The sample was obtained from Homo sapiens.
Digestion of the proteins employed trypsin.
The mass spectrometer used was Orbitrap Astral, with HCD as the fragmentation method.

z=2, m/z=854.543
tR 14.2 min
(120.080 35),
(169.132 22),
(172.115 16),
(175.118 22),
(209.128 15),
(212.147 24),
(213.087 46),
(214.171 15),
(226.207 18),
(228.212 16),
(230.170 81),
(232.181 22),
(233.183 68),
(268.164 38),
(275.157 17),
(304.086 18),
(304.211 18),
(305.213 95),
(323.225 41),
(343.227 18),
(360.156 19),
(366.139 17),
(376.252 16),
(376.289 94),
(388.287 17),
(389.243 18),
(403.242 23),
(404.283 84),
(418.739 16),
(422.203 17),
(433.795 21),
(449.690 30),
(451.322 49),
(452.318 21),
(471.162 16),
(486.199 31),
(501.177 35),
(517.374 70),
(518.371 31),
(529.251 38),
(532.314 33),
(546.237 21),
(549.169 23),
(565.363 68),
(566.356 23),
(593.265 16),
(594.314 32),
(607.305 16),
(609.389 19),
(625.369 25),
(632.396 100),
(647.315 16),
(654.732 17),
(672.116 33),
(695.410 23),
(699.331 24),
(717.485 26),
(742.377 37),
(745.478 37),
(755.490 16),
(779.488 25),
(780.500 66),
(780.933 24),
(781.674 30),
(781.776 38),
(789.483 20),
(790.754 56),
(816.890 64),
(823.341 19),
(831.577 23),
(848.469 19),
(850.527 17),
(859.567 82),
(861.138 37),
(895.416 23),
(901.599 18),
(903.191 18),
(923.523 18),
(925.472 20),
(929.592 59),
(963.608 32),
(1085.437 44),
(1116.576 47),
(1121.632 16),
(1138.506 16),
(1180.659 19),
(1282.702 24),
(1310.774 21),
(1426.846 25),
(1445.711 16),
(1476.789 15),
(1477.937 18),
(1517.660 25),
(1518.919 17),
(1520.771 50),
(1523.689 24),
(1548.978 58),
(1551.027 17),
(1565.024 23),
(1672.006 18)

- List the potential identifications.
  [+304.2071]-VLDIIATINK[+304.2071]
Match confidence: secure, 99%

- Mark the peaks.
  632.40 b3
305.21 tag ion
376.29 a1
404.28 b1
517.37 b2
565.36 y2
929.59 b6
451.32 y1
745.48 b4
963.61 y6
717.49 a4
779.49 y4
901.60 a6
850.53 y5